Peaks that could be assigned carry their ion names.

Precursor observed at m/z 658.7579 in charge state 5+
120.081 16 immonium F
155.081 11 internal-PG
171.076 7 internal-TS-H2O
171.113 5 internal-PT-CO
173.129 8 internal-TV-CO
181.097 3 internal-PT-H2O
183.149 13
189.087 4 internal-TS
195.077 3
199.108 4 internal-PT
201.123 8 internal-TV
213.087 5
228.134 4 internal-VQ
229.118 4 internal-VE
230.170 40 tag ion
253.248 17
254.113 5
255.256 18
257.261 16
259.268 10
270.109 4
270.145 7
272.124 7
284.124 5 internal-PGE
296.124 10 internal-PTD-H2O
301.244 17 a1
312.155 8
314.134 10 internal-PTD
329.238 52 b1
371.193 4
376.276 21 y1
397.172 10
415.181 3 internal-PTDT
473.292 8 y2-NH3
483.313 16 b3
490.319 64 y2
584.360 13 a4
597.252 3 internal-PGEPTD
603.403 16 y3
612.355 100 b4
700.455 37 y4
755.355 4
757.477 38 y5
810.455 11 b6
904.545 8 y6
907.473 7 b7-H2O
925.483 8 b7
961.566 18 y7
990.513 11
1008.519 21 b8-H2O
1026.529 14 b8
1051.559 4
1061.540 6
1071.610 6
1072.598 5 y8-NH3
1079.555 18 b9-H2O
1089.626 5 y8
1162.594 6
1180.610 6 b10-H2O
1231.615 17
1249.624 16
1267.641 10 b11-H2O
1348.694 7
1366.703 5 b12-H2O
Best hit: (tmt)-VPGEPTDTATSVVETVTSTVQGFGPINK(tmt)
Confidence in the match: very strong, 99%
Lower-ranked matches: none close
Theoretical neutral mass: 3288.7495 Da
Error: +1.1 ppm
Explained intensity: 76%
Cleavages seen: 14 of 27
Organism: Pisum sativum
Order not fixed by the main ion series: P2-G3, P5-T6, A9-V20

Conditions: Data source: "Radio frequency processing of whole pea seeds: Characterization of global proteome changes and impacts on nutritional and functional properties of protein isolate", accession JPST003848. The sample was sourced from Lathyrus oleraceus subsp. oleraceus. Protein isolate from pea seeds, TMT labelling, fractionation into 8 fractions per plex, LC-MS/MS on Q Exactive. Sample details: material: seed protein isolate. Digestion enzyme: trypsin. Mass spectrometer used: Q Exactive.